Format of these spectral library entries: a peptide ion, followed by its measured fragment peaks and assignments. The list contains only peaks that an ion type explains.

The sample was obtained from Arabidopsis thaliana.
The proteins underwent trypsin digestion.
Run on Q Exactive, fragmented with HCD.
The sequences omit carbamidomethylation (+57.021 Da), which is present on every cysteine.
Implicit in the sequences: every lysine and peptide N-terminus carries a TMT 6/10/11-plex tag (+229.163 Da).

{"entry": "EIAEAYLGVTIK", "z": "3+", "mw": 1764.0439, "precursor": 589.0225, "peakList": [[136.076,50.6,"imm. Y"],[171.112,2.5,"LG internal"],[201.123,3.4,"VT internal"],[230.170,11.8,"intact tag"],[240.133,2.3,"GVT-H2O internal"],[258.145,4.1,"GVT internal"],[334.174,2.1,"YLG internal"],[359.209,3.8,"b1"],[376.275,69.2,"y1"],[472.294,7.0,"b2"],[489.359,43.8,"y2"],[543.334,8.7,"b3"],[644.378,2.7,"a4"],[672.376,40.3,"b4"],[689.477,10.5,"y4"],[725.403,2.0,"b5-H2O"],[743.413,100.0,"b5"],[746.497,41.6,"y5"],[859.579,4.8,"y6"],[878.483,8.6,"a6"],[906.476,72.7,"b6"],[1019.555,10.3,"b7"],[1076.581,22.4,"b8"]]}
Confidence: secure

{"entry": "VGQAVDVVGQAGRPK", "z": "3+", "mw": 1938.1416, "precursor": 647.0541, "peakList": [[186.087,9.4,"GQ internal"],[215.102,5.6,"VD internal"],[230.170,62.0,"intact tag"],[257.123,8.1,"GQA internal"],[301.243,22.2,"a1"],[329.237,24.7,"b1"],[376.275,8.9,"y1"],[386.258,9.3,"b2"],[471.788,9.6,"y7^2+"],[473.328,62.1,"y2"],[486.324,7.0,"a3"],[514.320,23.3,"b3"],[521.324,9.8,"y8^2+"],[570.856,56.7,"y9^2+"],[585.355,30.2,"b4"],[628.373,9.3,"y10^2+"],[641.054,5.6,"precursor-H2O^3+"],[641.384,18.6,"precursor-NH3^3+"],[669.428,17.2,"y4-NH3"],[677.902,8.7,"y11^2+"],[678.405,10.4,"y11^2+ isotope"],[684.420,12.2,"b5"],[686.453,8.8,"y4"],[713.418,14.5,"y12^2+"],[733.916,13.8,"b13^2+"],[740.466,15.2,"y5-NH3"],[757.490,11.8,"y5"],[777.451,7.4,"y13^2+"],[782.442,5.8,"b14^2+"],[797.448,5.3,"y14-NH3^2+"],[799.451,100.0,"b6"],[805.962,56.1,"y14^2+"],[868.516,6.6,"y6-NH3"],[870.520,5.8,"a7"],[885.548,6.8,"y6"],[898.521,34.1,"b7"],[925.537,17.4,"y7-NH3"],[942.568,42.6,"y7"],[997.591,11.6,"b8"],[1024.601,4.6,"y8-NH3"],[1041.638,24.1,"y8"],[1054.615,8.7,"b9"],[1140.704,12.9,"y9"],[1182.656,5.1,"b10"],[1255.731,20.5,"y10"],[1354.793,7.3,"y11"],[1425.824,7.8,"y12"]]}
Confidence: secure

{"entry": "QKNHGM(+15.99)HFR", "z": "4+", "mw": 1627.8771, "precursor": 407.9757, "peakList": [[110.071,100.0,"imm. H"],[120.080,7.8,"imm. F"],[158.092,14.0,"y1-NH3"],[175.119,52.2,"y1"],[230.127,24.2,"y3^2+"],[230.169,30.0,"intact tag"],[285.133,5.6,"HF internal"],[322.186,28.6,"y2"],[322.867,7.9,"b4^3+"],[330.233,7.4,"a1"],[341.873,9.7,"b5^3+"],[358.246,20.2,"b2^2+"],[391.978,10.9,"precursor-CH4SO^4+"],[392.230,10.8,"precursor-CH4SO^4+ isotope"],[415.267,92.7,"b3^2+"],[442.221,6.7,"y3-NH3"],[459.245,35.5,"y3"],[483.798,14.3,"b4^2+"],[512.309,20.6,"b5^2+"],[542.280,21.9,"y4-CH4SO"],[599.306,38.6,"y5-CH4SO"]]}
Confidence: secure